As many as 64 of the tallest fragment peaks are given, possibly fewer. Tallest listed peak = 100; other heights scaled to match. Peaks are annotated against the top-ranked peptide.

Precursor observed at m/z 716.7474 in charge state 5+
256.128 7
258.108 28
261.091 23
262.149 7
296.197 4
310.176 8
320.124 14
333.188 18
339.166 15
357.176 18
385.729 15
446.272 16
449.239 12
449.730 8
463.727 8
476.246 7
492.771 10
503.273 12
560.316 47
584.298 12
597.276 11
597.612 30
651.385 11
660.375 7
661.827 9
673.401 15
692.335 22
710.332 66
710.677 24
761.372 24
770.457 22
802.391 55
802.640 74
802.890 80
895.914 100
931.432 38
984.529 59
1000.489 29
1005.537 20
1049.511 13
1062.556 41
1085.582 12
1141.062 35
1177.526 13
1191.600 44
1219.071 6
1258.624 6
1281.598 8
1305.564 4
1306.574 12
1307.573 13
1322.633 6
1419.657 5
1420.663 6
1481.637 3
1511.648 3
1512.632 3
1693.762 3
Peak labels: {"y3": 333.188, "y4": 446.272, "y5": 560.316, "y6": 673.401, "y7": 770.457, "y7(2+)": 385.729, "y21(2+)": 1141.062, "y24(2+)": 1322.633, "b2": 261.091, "b12-H2O": 1281.598}
Best match: EMLPGTLHGEPHPSEGPWGTPREDMAPLNLSAR
Certainty: 90%
Mods: none
Chemical formula: C155H239N45O49S2
Cleavages seen: 8 of 32
Observed mass: 3578.701 Da
Residues the ladder does not order: E1-M2, L3-G9, E10-H12, P13-A26, S31-R33

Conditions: The sample comes from Mus musculus. Sample conditions: material: nuclear extract; extract: GFP-trap immunoprecipitate. enzyme=trypsin. Instrument = Q Exactive HF-X; fragmentation = HCD.